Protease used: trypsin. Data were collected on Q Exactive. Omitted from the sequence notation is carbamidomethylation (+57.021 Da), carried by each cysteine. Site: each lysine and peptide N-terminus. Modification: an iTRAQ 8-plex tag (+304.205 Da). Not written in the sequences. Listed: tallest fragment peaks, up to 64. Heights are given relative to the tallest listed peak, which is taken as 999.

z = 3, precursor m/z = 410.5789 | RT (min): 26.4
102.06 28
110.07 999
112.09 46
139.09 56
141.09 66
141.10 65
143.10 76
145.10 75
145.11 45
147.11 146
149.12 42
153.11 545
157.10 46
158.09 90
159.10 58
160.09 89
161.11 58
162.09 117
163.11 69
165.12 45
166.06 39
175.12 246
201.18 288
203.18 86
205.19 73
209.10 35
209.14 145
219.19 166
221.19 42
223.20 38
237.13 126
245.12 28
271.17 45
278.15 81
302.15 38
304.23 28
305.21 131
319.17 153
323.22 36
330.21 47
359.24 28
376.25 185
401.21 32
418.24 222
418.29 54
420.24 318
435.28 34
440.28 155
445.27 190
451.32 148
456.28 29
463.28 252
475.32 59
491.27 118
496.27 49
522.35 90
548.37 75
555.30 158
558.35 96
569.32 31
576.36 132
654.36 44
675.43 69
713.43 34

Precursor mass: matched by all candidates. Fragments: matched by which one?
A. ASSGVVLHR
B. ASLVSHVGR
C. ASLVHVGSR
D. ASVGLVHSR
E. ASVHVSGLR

Selected: C, ASLVHVGSR. Matched b and y ions per candidate: 3 for A, 8 for B, 12 for C, 3 for D and 3 for E.

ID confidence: near certain, 99%
Labelled peaks:
  110.07 Imm-H
  112.09 Imm-R-NH3
  157.10 internal VG
  158.09 y1-NH3
  160.09 y3++
  175.12 y1
  209.14 internal VH-CO
  237.13 internal VH
  245.12 y2-NH3
  278.15 y5++
  302.15 y3-NH3
  319.17 y3
  376.25 b1
  401.21 y4-NH3
  418.24 y4
  435.28 a2
  445.27 b2-H2O
  456.28 b6++
  463.28 b2
  548.37 a3
  555.30 y5
  558.35 b3-H2O
  576.36 b3
  654.36 y6
  675.43 b4